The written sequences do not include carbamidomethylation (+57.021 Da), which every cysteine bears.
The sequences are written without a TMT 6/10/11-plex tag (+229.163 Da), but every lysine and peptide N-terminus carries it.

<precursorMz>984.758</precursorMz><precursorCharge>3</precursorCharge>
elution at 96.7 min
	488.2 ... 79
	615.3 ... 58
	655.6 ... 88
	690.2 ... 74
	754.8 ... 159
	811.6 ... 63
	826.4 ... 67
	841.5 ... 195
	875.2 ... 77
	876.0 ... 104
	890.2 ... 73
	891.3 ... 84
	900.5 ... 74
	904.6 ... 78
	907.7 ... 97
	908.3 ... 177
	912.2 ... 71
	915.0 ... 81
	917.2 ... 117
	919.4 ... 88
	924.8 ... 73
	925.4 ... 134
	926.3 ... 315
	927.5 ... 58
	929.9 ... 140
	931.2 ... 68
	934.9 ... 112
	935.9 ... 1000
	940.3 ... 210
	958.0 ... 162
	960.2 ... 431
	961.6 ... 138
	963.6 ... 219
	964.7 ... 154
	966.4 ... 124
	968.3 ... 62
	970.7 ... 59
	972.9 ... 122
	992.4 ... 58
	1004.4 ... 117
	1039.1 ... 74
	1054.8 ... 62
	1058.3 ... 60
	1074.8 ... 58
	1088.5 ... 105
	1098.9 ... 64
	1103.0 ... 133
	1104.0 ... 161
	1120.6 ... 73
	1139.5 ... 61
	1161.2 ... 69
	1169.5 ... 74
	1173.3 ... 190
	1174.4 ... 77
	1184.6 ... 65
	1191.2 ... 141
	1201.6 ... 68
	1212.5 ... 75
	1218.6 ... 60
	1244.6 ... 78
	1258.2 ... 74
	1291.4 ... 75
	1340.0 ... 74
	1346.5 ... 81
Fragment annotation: y5 = 615.3 | y7 +EM = 875.2 | y8 +E = 1004.4 | y11 +NEV = 1346.5 | y14(2+) +HS(+79.97)E = 890.2 | b2 +EE = 488.2 | b8 = 1058.3 | b9 +D = 1173.3 | b10(2+) +H = 655.6 | b14(2+) = 925.4 | b17(2+) +VEE = 1104.0 | b18(2+) +M = 1169.5 | b21(2+) +VIE = 1340.0 | y14-H3PO4(2+) = 841.5 | b11-H3PO4(2+) = 690.2 | b12-H3PO4(2+) = 754.8 | b13-H3PO4(2+) = 811.6 | b15-H3PO4(2+) = 926.3 | b17-H3PO4(2+) = 1054.8 | b9 13C = 1174.4
Leading candidate: EEPQGCAGDHS(+79.97)ENEVEEMVIEVR - very high
Modified residues: phosphorylation on S11; Molecular formula: C114[13C]4H188N32[15N]O49PS2; Explained intensity: 29%; Bond coverage: 11 of 22; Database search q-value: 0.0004; Precursor neutral mass: 2951.252 Da; Order taken from the database: E1-E2, P3-G8, S11-E12, N13-E14, V19-E21, V22-R23

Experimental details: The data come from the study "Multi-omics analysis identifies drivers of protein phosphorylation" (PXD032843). The sample was sourced from Mus musculus. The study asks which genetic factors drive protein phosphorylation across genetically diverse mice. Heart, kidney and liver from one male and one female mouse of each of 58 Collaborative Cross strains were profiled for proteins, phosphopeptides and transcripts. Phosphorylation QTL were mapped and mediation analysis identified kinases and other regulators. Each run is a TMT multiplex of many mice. Conditions of this sample: strain: Collaborative Cross strains (mixed in multiplex); material: liver; treatment: fasted 6 hours; extract: Fe-NTA phosphopeptide enrichment; multiplexed samples: male and female mice of 58 Collaborative Cross strains plus pooled reference. Cleavage enzyme: trypsin. MS/MS fragmentation: CID. Fragment tolerance: 0.5 m/z.